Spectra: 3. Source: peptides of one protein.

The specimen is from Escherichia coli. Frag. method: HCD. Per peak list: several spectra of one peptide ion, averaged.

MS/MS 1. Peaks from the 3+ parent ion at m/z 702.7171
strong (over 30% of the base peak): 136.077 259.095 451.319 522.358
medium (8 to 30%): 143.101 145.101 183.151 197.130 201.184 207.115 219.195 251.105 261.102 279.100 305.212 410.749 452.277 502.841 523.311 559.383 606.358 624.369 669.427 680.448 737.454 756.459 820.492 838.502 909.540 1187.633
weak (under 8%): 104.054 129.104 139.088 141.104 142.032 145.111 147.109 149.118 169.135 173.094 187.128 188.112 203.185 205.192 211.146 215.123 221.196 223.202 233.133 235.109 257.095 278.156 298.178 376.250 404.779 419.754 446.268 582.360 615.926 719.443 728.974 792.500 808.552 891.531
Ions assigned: y1 451.319 | y2 522.358 | y3 669.427 | y4 756.459 | b3 624.369 | b4 737.454 | b5 838.502 | b6 909.540 | b8 1187.633 | b3-18 606.358 | b4-18 719.443 | b5-18 820.492 | b6-18 891.531 | int(AT-28) 145.101 | int(AT) 173.094 | int(AY-28) 207.115 | int(AY) 235.109 | int(YS) 251.105 | int(YD) 279.100 | imm(Y) 136.077 | whole tag 305.212
Rank 1: (itraq8)-FATITAYDYSFAK(itraq8)
Probability: 99%

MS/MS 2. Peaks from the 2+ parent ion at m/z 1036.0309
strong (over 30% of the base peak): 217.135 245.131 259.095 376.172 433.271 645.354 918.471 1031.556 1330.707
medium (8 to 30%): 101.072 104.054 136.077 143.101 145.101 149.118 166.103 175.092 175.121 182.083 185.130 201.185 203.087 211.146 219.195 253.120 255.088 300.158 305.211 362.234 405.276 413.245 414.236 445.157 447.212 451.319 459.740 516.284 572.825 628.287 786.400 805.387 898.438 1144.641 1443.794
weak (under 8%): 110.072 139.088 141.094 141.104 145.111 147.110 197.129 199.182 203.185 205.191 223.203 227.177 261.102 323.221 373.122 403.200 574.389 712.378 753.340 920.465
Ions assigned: y1 182.083 | y2 253.120 | y5 628.287 | b1 362.234 | b2 433.271 | b4 645.354 | b5 805.387 | b6 918.471 | b7 1031.556 | b8 1144.641 | b10 1330.707 | b11 1443.794 | a2 405.276 | int(LAD) 300.158 | int(PN(deam)C(cam)) 373.122 | int(PFM) 376.172 | int(LLAD) 413.245 | int(PFMA) 447.212 | int(PN(deam)C(cam)LLL) 712.378 | imm(M) 104.054 | imm(Y) 136.077 | whole tag 305.211
Rank 1: (itraq8)-GAPN(deam)C(cam)LLLADLPFMAY
Probability: 99%

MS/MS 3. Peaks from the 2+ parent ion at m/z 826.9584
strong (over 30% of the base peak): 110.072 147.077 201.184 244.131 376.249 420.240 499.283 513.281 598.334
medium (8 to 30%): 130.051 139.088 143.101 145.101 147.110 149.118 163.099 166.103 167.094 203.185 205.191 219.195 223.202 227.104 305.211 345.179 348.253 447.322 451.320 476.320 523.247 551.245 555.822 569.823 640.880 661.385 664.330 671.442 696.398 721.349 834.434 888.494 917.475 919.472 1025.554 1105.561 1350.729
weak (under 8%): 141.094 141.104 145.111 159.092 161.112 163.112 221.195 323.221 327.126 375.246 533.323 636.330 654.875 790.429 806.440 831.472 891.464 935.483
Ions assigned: y1 147.077 | y2 244.131 | y3 345.179 | b1 376.249 | b4 671.442 | b5 831.472 | b6 888.494 | b7 1025.554 | b7^2+ 513.281 | b8^2+ 569.823 | b9^2+ 598.334 | b10^2+ 654.875 | y1-17 130.051 | y2-17 227.104 | b11-18^2+ 696.398 | a1 348.253 | a2 447.322 | int(PVC(cam)GH) 551.245 | int(PVC(cam)GHL) 664.330 | imm(H) 110.072 | whole tag 305.211
Rank 1: (itraq8)-AVPVC(cam)GHLGLTPQ
Probability: 99%

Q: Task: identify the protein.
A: 3-methyl-2-oxobutanoate hydroxymethyltransferase (panB, P31057).

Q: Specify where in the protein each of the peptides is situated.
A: FATITAYDYSFAK (19-31), GAPNCLLLADLPFMAY (75-90), AVPVCGHLGLTPQ (130-142).

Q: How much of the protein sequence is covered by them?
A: The peptides cover 42 of the 264 residues, i.e. 16%.